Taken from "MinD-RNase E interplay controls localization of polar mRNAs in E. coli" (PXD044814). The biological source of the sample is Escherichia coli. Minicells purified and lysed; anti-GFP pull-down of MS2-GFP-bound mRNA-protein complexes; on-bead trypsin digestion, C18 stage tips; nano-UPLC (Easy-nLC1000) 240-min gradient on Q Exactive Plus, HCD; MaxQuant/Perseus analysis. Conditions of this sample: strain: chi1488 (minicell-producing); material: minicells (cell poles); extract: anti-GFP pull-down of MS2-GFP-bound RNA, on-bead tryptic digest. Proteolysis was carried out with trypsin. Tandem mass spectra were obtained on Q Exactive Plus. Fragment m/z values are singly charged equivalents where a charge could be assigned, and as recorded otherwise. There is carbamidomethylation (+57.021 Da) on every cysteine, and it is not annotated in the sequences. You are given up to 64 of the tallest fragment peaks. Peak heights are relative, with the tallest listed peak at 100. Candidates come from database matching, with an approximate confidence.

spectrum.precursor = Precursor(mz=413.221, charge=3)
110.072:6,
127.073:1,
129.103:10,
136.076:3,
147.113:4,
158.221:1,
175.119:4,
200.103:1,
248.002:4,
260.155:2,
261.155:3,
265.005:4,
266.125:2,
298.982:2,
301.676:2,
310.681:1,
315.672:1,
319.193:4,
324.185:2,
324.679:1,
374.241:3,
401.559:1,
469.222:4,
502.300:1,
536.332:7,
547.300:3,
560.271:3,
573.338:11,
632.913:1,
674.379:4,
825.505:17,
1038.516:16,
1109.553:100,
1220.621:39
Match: KAGREAGVYMR
Match probability: 90%
Also possible: none found
Modifications: none | Calculated mass: 1236.6397 Da | Explained intensity: 47% | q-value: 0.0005 | Measured neutral mass: 1236.641 Da
Peaks accounted for: 1109.553 [y10]; 1038.516 [y9]; 469.222 [y3]; 175.119 [y1]; 136.076 [immonium Y]